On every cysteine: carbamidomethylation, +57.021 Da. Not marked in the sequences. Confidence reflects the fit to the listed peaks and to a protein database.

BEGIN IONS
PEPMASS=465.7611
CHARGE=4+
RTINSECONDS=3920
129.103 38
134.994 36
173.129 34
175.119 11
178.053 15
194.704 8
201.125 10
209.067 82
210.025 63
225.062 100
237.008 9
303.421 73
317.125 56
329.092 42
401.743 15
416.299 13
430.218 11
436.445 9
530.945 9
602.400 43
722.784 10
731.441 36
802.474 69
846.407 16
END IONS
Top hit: VGDVKDPFSIAESVLKR (prob. 90%)
Modified residues: none | Formula: C83H138N22O26 | Monoisotopic mass: 1859.0153 Da | Precursor mass error: +0.0 ppm | Backbone bonds with an ion: 5 of 16 | Protein: Guanine nucleotide-binding protein-like 3 homolog (Dvir\GJ10591, B4M5J2) | Protein positions: 345-361 | Species: Drosophila virilis | Stretches of unproven order: V1-I10, S13-V14, L15-K16
Ion assignments: y1 = 175.119 | y3 = 416.299 | y5 = 602.400 | y6 = 731.441 | y7 = 802.474 | y7(2+) = 401.743 | a2 = 129.103

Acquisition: The biological source of the sample is Drosophila virilis. FLAG pull-down; on-bead trypsin digestion, reduction, alkylation, desalting; Ultimate 3000 nanoLC, 15 cm ReproSil C18-AQ column, 50-min acetonitrile gradient; Q Exactive HF, data-dependent top-10 acquisition, label-free. Sample details: treatment: FLAG-only control pull-down; extract: anti-FLAG affinity purification, on-bead tryptic digest. Protein digestion was performed with trypsin. Spectra were acquired by HCD fragmentation; the instrument was Q Exactive HF.